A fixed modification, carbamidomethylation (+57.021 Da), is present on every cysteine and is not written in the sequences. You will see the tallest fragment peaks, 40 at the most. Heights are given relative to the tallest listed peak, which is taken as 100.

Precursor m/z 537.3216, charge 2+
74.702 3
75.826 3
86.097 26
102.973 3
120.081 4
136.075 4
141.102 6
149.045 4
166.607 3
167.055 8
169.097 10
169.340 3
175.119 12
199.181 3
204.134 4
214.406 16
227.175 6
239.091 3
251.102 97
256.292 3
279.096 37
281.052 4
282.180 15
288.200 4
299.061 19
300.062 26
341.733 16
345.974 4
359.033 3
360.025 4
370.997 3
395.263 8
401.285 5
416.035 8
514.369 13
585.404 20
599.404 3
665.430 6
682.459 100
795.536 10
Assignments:
682.459,y6+
251.102,a2+
279.096,b2+
86.097,immonium L/I
585.404,y5+
341.733,y6++
282.180,internal LPA
514.369,y4+
175.119,y1+
169.097,internal PA
795.536,y7+
395.263,internal LPAL
141.102,internal PA-CO
227.175,internal LL
665.430,y6-NH3+
401.285,y3+
136.075,immonium Y
288.200,y2+
199.181,internal LL-CO
Putative peptide: DYLPALLLR
Reliability: 99%
Calculated monoisotopic mass: 1072.6281 Da
Explained intensity: 75%
Backbone bonds with an ion: 7 of 8
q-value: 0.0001
From protein: Oxygen-regulated protein 1 (Rp1, P56716)
Species: Mus musculus
Order taken from the database: D1-Y2

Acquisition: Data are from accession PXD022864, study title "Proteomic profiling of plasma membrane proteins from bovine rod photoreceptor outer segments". Species in the dataset: Bos taurus and Mus musculus. Experimental condition: material: retina serial section; section number: 3. The proteins were cleaved with trypsin. The fragmentation method was HCD, and the measurements were made on Q Exactive HF.